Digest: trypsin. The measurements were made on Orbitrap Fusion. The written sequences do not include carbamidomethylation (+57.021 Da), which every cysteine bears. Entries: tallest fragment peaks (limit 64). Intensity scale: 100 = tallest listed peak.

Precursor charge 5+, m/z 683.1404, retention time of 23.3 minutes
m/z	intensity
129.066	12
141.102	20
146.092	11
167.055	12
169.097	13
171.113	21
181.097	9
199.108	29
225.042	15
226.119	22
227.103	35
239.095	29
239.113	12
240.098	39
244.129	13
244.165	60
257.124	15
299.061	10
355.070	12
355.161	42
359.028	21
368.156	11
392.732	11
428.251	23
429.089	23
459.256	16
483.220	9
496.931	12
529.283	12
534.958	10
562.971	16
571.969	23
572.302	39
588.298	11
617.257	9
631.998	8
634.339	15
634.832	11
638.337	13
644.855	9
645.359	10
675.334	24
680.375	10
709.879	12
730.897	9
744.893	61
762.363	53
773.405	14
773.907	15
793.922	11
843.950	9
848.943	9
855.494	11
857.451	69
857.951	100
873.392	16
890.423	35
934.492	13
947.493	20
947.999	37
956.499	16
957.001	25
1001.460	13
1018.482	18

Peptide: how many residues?
A total of 31 residues.

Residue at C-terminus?
K = lysine.

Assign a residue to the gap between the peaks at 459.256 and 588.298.
Observed 129.042, residue mass 129.043, matched to glutamate (E).

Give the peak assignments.
- 244.17: y2 +PK
- 459.26: y4 +SQ
- 588.30: y5 +E
- 675.33: y6 +S
- 762.36: y7 +S
- 890.42: y8 +Q
- 1018.48: y9 +Q
- 169.10: b2 +AP
- 392.73: b7(2+)
- 855.49: b8 +A
- 428.25: b8(2+)
- 644.86: b12(2+)
- 680.38: b13(2+) +A
- 744.89: b14(2+) +E
- 496.93: b14(3+)
- 529.28: b15(3+) +P
- 857.45: b16(2+) +Q
- 571.97: b16(3+)
- 956.50: b18(2+) +PT
- 873.39: y8-NH3
- 1001.46: y9-NH3
- 848.94: b16-NH3(2+)
- 947.49: b18-H2O(2+)
- 141.10: a2
- 171.11: internal PT-CO
- 181.10: internal PT-H2O
- 199.11: internal PT
- 226.12: internal PQ
- 227.10: internal EP
- 257.12: internal QQ
- 355.16: internal EPQ
- 483.22: internal PEQQ
- 572.30: b16(3+) iso1
- 645.36: b12(2+) iso1
- 857.95: b16(2+) iso1
- 948.00: b18-H2O(2+) iso1
- 957.00: b18(2+) iso1

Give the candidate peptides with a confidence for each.
  APPRPHKAPAQHAEPQPTPEQQQQSSESQPK (prob. 0.99)